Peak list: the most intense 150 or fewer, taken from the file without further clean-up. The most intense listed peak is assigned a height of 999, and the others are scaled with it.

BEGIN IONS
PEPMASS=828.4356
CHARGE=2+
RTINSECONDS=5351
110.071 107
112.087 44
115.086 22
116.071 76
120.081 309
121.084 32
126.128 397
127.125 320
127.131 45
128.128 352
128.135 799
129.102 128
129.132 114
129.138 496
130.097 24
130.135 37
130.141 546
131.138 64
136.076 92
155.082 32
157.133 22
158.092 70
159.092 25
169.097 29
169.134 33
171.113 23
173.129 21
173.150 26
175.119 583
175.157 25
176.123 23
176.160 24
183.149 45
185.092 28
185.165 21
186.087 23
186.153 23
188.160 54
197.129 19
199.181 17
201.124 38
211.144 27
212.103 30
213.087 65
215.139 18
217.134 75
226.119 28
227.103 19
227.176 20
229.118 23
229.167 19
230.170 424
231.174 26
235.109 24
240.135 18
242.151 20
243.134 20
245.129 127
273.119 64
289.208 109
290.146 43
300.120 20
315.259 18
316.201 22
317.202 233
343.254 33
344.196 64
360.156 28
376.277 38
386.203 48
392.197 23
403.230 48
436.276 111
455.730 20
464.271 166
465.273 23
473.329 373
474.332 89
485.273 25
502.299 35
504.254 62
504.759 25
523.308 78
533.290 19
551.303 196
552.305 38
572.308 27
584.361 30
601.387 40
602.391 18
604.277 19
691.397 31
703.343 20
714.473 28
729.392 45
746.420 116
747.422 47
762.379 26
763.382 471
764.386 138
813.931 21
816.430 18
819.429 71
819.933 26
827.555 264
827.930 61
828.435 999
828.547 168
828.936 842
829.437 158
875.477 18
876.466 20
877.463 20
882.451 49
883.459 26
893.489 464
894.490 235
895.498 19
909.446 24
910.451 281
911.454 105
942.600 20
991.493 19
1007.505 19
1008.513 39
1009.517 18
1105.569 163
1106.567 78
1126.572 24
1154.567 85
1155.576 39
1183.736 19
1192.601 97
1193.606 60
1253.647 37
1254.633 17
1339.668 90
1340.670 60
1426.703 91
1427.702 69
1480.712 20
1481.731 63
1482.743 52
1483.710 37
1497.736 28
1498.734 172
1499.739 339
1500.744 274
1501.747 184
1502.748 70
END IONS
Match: (tmt)-SFSPDFPFVLDR (very strong)
Modifications: a TMT 6/10/11-plex tag on the N-terminus | Molecular formula: C76[13C]4H115N16[15N]O21 | Error: +0.5 ppm | Bonds covered: 11 of 11 | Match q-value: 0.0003 | Taxon: Synechococcus elongatus | Residues the ladder does not order: none
Fragment matches: 112.087 -> immonium R-NH3, 120.081 -> immonium F, 121.084 -> immonium F 13C, 126.128 -> reporter, 127.125 -> reporter, 127.131 -> reporter, 128.128 -> reporter, 128.135 -> reporter, 129.132 -> reporter, 129.138 -> reporter, 130.135 -> reporter, 130.141 -> reporter, 131.138 -> reporter, 158.092 -> y1-NH3, 175.119 -> y1, 176.123 -> y1 13C, 185.092 -> int SP, 201.124 -> int LD-CO, 213.087 -> int PD, 217.134 -> int FP-CO, 229.118 -> int LD, 230.170 -> tag ion, 231.174 -> tag ion 13C, 235.109 -> int FS, 245.129 -> int FP, 273.119 -> y2-NH3, 289.208 -> a1, 290.146 -> y2, 300.120 -> int SPD, 317.202 -> b1, 344.196 -> int PFV, 360.156 -> int PDF, 386.203 -> y3-NH3, 392.197 -> int FPF, 403.230 -> y3, 436.276 -> a2, 464.271 -> b2, 465.273 -> b2 13C, 485.273 -> y4-NH3, 502.299 -> y4, 523.308 -> a3, 533.290 -> b3-H2O, 551.303 -> b3, 552.305 -> b3 13C, 572.308 -> int PFVLD, 604.277 -> int PDFPF, 703.343 -> int PDFPFV, 729.392 -> y6-NH3, 746.420 -> y6, 747.422 -> y6 13C, 763.382 -> b5, 764.386 -> b5 13C, 819.429 -> precursor-H2O++, 819.933 -> precursor-H2O++ 13C, 828.435 -> precursor++, 828.936 -> precursor++ 13C, 829.437 -> precursor++ 13C2, 875.477 -> y7-H2O, 876.466 -> y7-NH3, 877.463 -> y7-NH3 13C, 882.451 -> a6, 883.459 -> a6 13C, 893.489 -> y7, 894.490 -> y7 13C, 895.498 -> y7 13C2, 910.451 -> b6, 911.454 -> b6 13C, 991.493 -> y8-NH3, 1007.505 -> b7, 1008.513 -> y8, 1009.517 -> y8 13C, 1105.569 -> y9, 1106.567 -> y9 13C, 1126.572 -> a8, 1154.567 -> b8, 1155.576 -> b8 13C, 1192.601 -> y10, 1193.606 -> y10 13C, 1253.647 -> b9, 1254.633 -> b9 13C, 1339.668 -> y11, 1340.670 -> y11 13C

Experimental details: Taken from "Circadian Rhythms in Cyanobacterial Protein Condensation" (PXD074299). In terms of species, the sample is from Synechococcus elongatus PCC 7942 = FACHB-805. Recorded for this sample: strain: PCC 7942; time: dawn; extract: insoluble pellet fraction. Enzyme used for proteolysis: trypsin. Recorded with HCD fragmentation (instrument: Orbitrap Fusion Lumos).